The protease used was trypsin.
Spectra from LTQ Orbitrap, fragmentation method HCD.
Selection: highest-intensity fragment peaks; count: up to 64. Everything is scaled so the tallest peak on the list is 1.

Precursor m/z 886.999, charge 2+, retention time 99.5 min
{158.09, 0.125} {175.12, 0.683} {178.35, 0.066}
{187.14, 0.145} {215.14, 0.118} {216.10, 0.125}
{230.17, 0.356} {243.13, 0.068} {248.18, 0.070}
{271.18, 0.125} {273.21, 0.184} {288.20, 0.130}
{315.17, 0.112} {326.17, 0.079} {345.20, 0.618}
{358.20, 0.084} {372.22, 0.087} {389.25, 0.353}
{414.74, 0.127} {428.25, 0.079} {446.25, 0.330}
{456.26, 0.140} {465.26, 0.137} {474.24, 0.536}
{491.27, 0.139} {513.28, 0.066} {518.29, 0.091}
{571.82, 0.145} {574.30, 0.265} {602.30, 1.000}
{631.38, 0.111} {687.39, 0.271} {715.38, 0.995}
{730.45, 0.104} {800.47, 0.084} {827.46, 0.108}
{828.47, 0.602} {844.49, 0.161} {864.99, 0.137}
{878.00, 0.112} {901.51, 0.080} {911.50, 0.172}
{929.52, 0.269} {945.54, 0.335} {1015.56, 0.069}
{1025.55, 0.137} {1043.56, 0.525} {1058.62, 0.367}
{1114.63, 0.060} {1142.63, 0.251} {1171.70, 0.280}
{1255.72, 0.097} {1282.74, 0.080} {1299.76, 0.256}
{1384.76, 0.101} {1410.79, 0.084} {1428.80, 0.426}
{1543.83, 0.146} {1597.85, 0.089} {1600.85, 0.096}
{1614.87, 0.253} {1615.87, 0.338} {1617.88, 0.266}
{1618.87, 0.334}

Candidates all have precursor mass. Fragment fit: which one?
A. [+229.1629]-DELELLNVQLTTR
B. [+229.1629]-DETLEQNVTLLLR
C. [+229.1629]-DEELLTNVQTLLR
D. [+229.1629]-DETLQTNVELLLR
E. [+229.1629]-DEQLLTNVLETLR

Best fit: E
The number of matched b and y ions is 5 for A, 6 for B, 6 for C, 6 for D and 22 for E.

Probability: 99%
Fragment annotation:
  158.09 y1-NH3
  175.12 y1
  187.14 internal LT-CO
  215.14 internal LT
  216.10 internal TN
  230.17 whole tag
  243.13 internal LE
  271.18 y2-NH3
  288.20 y2
  315.17 internal TNV
  345.20 b1
  372.22 y3-NH3
  389.25 y3
  428.25 internal LTNV
  446.25 a2
  474.24 b2
  518.29 y4
  574.30 a3
  602.30 b3
  631.38 y5
  687.39 a4
  715.38 b4
  730.45 y6
  800.47 a5
  827.46 y7-NH3
  828.47 b5
  844.49 y7
  878.00 prec-H2O²⁺
  901.51 a6
  911.50 b6-H2O
  929.52 b6
  945.54 y8
  1015.56 a7
  1025.55 b7-H2O
  1043.56 b7
  1058.62 y9
  1114.63 a8
  1142.63 b8
  1171.70 y10
  1255.72 b9
  1282.74 y11-NH3
  1299.76 y11
  1384.76 b10
  1410.79 y12-H2O
  1428.80 y12